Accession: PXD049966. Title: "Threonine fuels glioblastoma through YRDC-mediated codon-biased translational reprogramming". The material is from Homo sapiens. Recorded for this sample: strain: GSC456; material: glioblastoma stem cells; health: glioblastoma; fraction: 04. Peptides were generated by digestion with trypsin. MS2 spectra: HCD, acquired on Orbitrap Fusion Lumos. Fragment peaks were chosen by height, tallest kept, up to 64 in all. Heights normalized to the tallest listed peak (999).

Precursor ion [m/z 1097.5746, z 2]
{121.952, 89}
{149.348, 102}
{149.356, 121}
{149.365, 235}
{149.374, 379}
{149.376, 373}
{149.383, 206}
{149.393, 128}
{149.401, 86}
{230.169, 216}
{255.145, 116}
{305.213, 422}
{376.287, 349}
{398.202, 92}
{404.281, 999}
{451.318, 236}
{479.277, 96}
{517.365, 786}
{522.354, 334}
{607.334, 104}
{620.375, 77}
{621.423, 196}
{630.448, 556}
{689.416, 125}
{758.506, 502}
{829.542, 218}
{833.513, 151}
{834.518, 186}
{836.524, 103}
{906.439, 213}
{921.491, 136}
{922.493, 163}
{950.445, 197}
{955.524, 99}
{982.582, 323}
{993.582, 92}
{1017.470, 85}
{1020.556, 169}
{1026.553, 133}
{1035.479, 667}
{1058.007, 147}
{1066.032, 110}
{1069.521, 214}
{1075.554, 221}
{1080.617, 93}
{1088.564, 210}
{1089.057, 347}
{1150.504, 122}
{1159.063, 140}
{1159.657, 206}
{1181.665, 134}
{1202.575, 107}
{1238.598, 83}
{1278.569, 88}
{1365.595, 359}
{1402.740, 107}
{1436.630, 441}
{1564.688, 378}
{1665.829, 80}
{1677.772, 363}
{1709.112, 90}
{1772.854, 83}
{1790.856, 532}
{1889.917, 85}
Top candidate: (+304.21)-VLLQASQDENFGNTTPR (99%)
Calculated mass: 2193.1351 Da | Precursor mass error: -0.2 ppm | Share of listed intensity explained: 56% | Cleavages seen: 10 of 16 | Protein match: Nuclear pore complex protein Nup107 (NUP107, P57740) | Protein positions: 32-48 | Neutral mass: 2193.135 Da | Order not fixed by the main ion series: F11-R17
Fragment ions: 906.439 = y8 | 1035.479 = y9 | 1150.504 = y10 | 1278.569 = y11 | 1365.595 = y12 | 1436.630 = y13 | 1564.688 = y14 | 1677.772 = y15 | 1790.856 = y16 | 404.281 = b1 | 517.365 = b2 | 630.448 = b3 | 758.506 = b4 | 829.542 = b5 | 1159.657 = b8 | 1402.740 = b10 | 255.145 = y2-NH3 | 1017.470 = y9-H2O | 1772.854 = y16-H2O | 376.287 = a1 | 1088.564 = parent-H2O++ | 1089.057 = parent-NH3++ | 305.213 = intact tag